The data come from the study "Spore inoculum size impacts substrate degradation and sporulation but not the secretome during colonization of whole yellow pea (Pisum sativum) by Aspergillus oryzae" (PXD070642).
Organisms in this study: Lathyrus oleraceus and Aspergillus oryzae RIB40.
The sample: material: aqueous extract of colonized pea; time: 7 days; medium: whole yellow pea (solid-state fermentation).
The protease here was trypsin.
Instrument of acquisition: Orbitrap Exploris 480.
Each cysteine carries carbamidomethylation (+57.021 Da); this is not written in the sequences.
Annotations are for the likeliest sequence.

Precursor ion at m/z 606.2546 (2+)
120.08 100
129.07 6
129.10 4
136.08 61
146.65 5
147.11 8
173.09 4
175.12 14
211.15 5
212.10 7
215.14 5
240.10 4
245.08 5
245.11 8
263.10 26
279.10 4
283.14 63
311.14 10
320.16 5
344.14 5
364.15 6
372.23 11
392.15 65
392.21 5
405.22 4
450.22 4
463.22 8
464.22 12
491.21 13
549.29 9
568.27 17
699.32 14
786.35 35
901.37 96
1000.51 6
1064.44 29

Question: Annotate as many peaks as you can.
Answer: 175.12 [y1 +R] | 405.22 [y3 +TE] | 568.27 [y4 +Y] | 699.32 [y5 +M] | 786.35 [y6 +S] | 901.37 [y7 +D] | 1064.44 [y8 +Y] | 311.14 [b2 +FY] | 283.14 [a2] | 279.10 [int(YD)] | 120.08 [Imm-F] | 136.08 [Imm-Y]

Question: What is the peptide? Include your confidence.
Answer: FYDSMYTER
Match confidence: 99%

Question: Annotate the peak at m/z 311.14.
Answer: The identity of the m/z 311.14 peak is b2: the first 2 residues (FY), charge 1+.

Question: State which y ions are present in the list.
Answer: y1, y3, y4, y5, y6, y7 and y8.

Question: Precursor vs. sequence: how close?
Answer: -1.5 ppm, based on a calculated m/z of 606.2555.

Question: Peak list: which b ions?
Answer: b2.